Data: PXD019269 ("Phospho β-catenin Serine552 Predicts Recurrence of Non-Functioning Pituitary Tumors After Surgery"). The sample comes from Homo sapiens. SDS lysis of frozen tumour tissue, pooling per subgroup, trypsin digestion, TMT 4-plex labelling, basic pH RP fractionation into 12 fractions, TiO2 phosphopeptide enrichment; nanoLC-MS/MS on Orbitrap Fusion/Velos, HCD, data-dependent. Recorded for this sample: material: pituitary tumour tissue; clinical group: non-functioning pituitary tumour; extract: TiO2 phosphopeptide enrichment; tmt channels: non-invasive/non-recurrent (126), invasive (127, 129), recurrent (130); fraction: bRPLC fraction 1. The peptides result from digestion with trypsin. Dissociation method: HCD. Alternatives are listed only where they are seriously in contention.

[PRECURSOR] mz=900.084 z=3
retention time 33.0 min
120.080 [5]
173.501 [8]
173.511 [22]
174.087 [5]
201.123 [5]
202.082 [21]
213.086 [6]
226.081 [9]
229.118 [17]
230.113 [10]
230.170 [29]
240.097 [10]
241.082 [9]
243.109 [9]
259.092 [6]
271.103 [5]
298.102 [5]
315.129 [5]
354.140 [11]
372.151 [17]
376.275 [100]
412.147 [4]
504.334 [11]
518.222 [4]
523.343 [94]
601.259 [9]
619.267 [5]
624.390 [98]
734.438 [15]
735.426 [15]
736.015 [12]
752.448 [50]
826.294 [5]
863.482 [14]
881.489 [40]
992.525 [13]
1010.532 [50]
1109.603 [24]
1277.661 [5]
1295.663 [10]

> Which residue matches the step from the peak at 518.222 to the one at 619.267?
gap=101.045; residue=threonine (T); residue mass=101.048

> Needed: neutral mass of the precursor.
By the relation M = (m/z − 1.00728) × 3, M is 2697.230 Da.

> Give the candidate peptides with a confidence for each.
NSSTQTQNGNENQGEVEEQTFK[+229.1629], probability 99%

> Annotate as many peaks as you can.
- 376.275: y1
- 523.343: y2
- 624.390: y3
- 752.448: y4
- 881.489: y5
- 1010.532: y6
- 1109.603: y7
- 1295.663: y9
- 202.082: b2
- 518.222: b5
- 619.267: b6
- 734.438: y4-H2O
- 735.426: y4-NH3
- 863.482: y5-H2O
- 992.525: y6-H2O
- 1277.661: y9-H2O
- 271.103: b3-H2O
- 372.151: b4-H2O
- 601.259: b6-H2O
- 174.087: a2
- 201.123: int EV-CO
- 229.118: int EV
- 230.113: int TQ
- 241.082: int EE-H2O
- 243.109: int QN
- 259.092: int EE
- 315.129: int QGE
- 120.080: imm. F
- 230.170: tag ion

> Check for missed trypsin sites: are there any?
No, none.

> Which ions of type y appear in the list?
y1, y2, y3, y4, y5, y6, y7 and y9.

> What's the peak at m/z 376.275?
The ion y1 accounts for m/z 376.275: the last residue (K), charge 1+.